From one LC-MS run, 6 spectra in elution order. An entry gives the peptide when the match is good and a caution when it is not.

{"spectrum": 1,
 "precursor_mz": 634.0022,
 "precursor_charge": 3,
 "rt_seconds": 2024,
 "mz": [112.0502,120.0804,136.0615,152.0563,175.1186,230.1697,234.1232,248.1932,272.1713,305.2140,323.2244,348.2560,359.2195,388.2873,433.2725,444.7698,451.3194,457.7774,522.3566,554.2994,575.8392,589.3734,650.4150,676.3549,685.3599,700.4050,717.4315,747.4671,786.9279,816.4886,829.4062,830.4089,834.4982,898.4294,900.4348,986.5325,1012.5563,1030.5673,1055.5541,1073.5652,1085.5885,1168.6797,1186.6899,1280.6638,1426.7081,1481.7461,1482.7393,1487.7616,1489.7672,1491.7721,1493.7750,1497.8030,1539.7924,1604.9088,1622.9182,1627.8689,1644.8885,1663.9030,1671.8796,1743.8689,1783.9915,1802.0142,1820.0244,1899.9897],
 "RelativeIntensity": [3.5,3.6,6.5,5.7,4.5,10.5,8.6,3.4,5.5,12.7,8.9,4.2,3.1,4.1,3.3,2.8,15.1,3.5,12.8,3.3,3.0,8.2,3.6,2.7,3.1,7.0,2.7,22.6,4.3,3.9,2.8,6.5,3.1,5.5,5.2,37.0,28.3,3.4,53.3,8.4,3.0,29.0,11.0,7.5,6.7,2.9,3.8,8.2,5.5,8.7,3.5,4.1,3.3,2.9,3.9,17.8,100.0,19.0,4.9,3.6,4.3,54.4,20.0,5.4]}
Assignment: (tmtpro)-QRQPGDS(ph)PQAK(tmtpro) (prob. 0.99)
Explained intensity: 30%
Bond coverage: 8 of 10
Specificity: one end was not made by the enzyme
Order taken from the database: P4-D6
Peak labels:
mz,ion
305.2140,intact tag
359.2195,b(3)++
433.2725,b(1)+
451.3194,y(1)+
522.3566,y(2)+
589.3734,b(2)+
650.4150,y(3)+
676.3549,b(10)-H3PO4++
700.4050,b(3)-NH3+
717.4315,b(3)+
747.4671,y(4)+
816.4886,y(5)-H3PO4+
986.5325,b(6)+
1055.5541,b(7)-H3PO4+
1085.5885,y(8)-H3PO4+
1280.6638,b(9)-H3PO4+
1899.9897,parent+

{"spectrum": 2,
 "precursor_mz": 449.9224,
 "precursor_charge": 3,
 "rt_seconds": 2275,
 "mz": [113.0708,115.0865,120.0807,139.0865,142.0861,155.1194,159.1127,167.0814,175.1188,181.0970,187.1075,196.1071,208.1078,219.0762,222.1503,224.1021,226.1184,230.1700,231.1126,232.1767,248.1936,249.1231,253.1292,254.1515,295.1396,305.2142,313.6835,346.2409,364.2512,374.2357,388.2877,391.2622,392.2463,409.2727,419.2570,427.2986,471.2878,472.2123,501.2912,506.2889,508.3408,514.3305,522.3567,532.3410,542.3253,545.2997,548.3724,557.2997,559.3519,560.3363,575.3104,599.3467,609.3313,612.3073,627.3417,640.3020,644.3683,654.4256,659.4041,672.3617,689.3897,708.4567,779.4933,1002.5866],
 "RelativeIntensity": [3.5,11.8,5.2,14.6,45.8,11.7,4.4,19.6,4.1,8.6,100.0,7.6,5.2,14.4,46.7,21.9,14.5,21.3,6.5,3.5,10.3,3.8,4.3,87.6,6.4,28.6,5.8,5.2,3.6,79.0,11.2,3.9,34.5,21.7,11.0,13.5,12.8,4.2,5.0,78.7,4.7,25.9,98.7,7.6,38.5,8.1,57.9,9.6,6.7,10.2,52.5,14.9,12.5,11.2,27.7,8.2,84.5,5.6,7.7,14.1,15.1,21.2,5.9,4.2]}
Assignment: (tmtpro)-S(ph)PAVSAK(tmtpro) (prob. 0.65); alternatively something unlisted (prob. 0.35)
Peak labels:
mz,ion
305.2142,intact tag
471.2878,b(2)-H3PO4+
472.2123,b(1)+
522.3567,y(2)+
542.3253,b(3)-H3PO4+
612.3073,a(3)+
640.3020,b(3)+
708.4567,y(4)+
779.4933,y(5)+

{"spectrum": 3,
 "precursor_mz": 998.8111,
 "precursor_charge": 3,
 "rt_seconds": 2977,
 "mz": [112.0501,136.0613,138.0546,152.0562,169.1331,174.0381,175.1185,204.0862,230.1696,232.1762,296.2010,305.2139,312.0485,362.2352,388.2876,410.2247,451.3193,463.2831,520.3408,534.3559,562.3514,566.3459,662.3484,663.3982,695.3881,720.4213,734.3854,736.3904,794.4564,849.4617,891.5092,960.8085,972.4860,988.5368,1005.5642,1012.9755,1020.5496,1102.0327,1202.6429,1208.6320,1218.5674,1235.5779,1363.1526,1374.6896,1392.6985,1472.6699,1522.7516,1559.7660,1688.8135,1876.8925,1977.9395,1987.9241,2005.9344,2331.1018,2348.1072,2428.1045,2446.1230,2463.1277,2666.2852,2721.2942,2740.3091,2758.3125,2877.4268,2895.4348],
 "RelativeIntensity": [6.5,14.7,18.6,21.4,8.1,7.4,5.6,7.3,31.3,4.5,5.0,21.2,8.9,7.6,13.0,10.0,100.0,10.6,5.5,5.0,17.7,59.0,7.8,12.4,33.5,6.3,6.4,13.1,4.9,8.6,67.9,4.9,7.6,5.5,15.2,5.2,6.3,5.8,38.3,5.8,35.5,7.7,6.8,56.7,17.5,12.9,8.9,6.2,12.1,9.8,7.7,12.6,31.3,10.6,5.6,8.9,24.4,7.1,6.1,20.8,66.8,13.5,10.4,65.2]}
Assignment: (tmtpro)-GTVTGERQSGDGQEST(ph)EPVEN(deam)K(tmtpro) (prob. 0.90)
Explained intensity: 53%
Bond coverage: 14 of 21
Order taken from the database: Q8-D11, G12-T16
Peak labels:
mz,ion
305.2139,intact tag
362.2352,b(1)+
451.3193,y(1)+
463.2831,b(2)+
534.3559,a(3)+
562.3514,b(3)+
566.3459,y(2)+
663.3982,b(4)+
695.3881,y(3)+
720.4213,b(5)+
794.4564,y(4)+
849.4617,b(6)+
891.5092,y(5)+
988.5368,b(7)-NH3+
1005.5642,b(7)+
1020.5496,y(6)+
1202.6429,b(9)-H2O+
1374.6896,b(11)-H2O+
1392.6985,b(11)+
1559.7660,b(13)-H2O+
1688.8135,b(14)-H2O+
1876.8925,b(16)-H3PO4+
2005.9344,b(17)-H3PO4+
2331.1018,b(20)-H3PO4+
2446.1230,b(21)-H3PO4+

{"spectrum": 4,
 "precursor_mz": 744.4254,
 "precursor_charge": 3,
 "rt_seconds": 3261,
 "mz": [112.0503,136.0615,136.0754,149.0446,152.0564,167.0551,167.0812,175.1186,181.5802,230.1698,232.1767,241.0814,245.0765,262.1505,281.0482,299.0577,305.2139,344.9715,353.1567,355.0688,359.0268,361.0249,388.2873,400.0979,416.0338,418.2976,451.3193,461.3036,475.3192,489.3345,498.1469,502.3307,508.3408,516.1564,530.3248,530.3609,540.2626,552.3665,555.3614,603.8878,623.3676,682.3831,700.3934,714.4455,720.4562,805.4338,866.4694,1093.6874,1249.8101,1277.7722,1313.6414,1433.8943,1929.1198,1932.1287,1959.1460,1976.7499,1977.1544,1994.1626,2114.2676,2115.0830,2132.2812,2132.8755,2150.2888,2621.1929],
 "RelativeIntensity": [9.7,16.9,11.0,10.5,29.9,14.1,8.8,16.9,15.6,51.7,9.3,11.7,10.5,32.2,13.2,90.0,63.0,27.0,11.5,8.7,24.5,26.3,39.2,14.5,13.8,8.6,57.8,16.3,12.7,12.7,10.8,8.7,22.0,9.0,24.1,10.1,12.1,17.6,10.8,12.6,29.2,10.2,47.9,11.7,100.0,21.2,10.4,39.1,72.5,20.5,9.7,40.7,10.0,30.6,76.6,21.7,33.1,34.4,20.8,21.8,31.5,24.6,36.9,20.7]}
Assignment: (tmtpro)-PQTS(ph)PSPK(tmtpro)PATK(tmtpro) (prob. 0.90)
Explained intensity: 28%
Bond coverage: 6 of 11
Order taken from the database: P1-Q2, T3-S4, P5-S6, P7-K8, P9-A10
Peak labels:
mz,ion
305.2139,intact tag
451.3193,y(1)+
502.3307,a(2)+
530.3248,b(2)+
552.3665,y(2)+
700.3934,b(4)-H3PO4+
714.4455,internal PSPK(tmtpro)
720.4562,y(4)+
1249.8101,y(6)+
1433.8943,y(8)+

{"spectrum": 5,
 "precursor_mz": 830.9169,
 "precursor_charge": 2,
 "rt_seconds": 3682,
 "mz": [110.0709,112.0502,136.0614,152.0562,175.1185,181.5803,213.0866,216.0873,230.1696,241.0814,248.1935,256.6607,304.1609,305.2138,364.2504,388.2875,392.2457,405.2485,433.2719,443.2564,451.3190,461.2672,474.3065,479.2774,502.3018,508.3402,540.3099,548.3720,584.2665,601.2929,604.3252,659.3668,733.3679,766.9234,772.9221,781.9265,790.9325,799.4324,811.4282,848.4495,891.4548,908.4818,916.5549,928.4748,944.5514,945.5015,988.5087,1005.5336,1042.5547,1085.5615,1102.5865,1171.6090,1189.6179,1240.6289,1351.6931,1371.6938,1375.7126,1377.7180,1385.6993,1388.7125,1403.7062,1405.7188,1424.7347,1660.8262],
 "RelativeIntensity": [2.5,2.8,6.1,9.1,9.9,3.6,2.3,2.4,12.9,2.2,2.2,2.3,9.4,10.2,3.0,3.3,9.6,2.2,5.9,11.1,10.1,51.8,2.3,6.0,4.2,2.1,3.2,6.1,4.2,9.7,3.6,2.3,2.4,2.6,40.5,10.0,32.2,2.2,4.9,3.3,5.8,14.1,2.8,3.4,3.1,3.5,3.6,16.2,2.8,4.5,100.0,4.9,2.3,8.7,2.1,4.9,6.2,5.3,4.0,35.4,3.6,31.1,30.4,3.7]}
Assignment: (tmtpro)-SS(ph)PPPPLPAEER (prob. 0.95)
Explained intensity: 46%
Bond coverage: 8 of 11
Order taken from the database: P6-L7, P8-E10
Peak labels:
mz,ion
175.1185,y(1)+
304.1609,y(2)+
305.2138,intact tag
364.2504,a(1)+
392.2457,b(1)+
405.2485,internal PPPL
461.2672,b(2)-H3PO4+
502.3018,internal PPPPL
584.2665,y(5)-NH3+
601.2929,y(5)+
781.9265,parent-H3PO4++
811.4282,y(7)+
891.4548,y(8)-NH3+
908.4818,y(8)+
988.5087,y(9)-NH3+
1005.5336,y(9)+
1085.5615,y(10)-NH3+
1102.5865,y(10)+
1171.6090,y(11)-H3PO4+
1660.8262,parent+

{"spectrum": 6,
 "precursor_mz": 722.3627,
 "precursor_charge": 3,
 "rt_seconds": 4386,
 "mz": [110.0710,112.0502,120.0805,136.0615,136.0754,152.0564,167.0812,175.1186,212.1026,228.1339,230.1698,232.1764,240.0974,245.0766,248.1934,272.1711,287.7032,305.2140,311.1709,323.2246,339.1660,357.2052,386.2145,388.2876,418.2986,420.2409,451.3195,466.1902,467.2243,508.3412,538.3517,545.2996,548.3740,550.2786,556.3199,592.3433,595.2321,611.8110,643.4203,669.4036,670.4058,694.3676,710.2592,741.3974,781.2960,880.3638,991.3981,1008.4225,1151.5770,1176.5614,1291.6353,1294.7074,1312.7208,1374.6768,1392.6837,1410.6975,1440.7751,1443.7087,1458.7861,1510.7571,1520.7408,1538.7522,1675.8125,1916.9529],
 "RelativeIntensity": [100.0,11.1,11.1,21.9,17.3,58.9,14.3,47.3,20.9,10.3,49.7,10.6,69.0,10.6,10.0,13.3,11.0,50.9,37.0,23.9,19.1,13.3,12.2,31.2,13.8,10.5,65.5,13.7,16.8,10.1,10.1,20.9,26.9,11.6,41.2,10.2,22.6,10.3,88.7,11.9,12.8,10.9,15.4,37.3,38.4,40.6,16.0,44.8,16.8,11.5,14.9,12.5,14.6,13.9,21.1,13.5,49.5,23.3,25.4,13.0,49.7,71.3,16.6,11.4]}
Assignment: (tmtpro)-IRS(ph)PPSEASTQHLQVM (prob. 0.95)
Explained intensity: 37%
Bond coverage: 9 of 15
Specificity: one end was not made by the enzyme
Order taken from the database: P4-E7, S9-T10, L13-Q14, V15-M16
Peak labels:
mz,ion
110.0710,imm H
287.7032,b(2)++
305.2140,intact tag
418.2986,b(1)+
611.8110,b(8)++
643.4203,b(3)-H3PO4+
741.3974,b(3)+
1151.5770,b(7)+
1291.6353,b(9)-H2O+
1312.7208,b(10)-H3PO4+
1392.6837,b(10)-H2O+
1410.6975,b(10)+
1440.7751,b(11)-H3PO4+
1510.7571,a(11)+
1520.7408,b(11)-H2O+
1538.7522,b(11)+
1675.8125,b(12)+
1916.9529,b(14)+

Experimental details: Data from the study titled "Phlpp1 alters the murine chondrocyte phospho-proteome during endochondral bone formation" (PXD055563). The sample material stems from Mus musculus. The sample: material: chondrocytes; extract: phosphopeptide enriched (Fe-NTA); fraction: 07. Digested with trypsin. Spectrometer: Orbitrap Fusion Lumos.